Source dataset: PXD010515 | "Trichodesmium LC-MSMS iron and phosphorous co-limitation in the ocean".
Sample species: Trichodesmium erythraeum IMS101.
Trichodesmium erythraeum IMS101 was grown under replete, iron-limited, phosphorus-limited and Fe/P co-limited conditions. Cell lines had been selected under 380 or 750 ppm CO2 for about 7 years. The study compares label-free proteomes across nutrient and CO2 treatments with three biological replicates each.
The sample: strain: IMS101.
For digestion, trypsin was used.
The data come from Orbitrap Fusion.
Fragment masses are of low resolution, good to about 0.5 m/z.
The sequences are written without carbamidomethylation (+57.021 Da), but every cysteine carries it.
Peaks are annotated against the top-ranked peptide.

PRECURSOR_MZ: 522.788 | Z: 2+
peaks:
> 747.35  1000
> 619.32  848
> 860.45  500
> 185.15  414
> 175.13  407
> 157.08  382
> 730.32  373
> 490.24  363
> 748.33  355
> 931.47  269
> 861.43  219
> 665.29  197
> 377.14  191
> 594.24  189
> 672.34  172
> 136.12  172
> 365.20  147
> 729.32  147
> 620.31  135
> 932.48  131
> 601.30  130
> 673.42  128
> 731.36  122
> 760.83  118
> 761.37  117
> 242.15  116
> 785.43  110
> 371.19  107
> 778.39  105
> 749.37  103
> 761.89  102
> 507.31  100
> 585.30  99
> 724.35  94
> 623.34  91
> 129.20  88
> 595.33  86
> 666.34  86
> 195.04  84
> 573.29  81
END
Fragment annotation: 175.13 y1; 377.14 y3; 490.24 y4; 619.32 y5; 747.35 y6; 860.45 y7; 931.47 y8; 185.15 b2; 601.30 y5-H2O; 729.32 y6-H2O; 730.32 y6-NH3; 157.08 a2 or y1-H2O; 620.31 y5 M+1; 731.36 y6-NH3 M+1; 748.33 y6 M+1; 861.43 y7 M+1; 932.48 y8 M+1
Best match: LAIQELSDR
Est. probability: 0.99
PTMs: none
Formula: C44H77N13O16
Calculated monoisotopic mass: 1043.5611 Da
Bond coverage: 7 of 8
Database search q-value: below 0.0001
Source protein: Heat shock protein DnaJ-like (Tery_0757, Q117Y9)
Location: 122-130
Organism: Trichodesmium erythraeum
Observed mass: 1043.561 Da
Residues the ladder does not order: S7-D8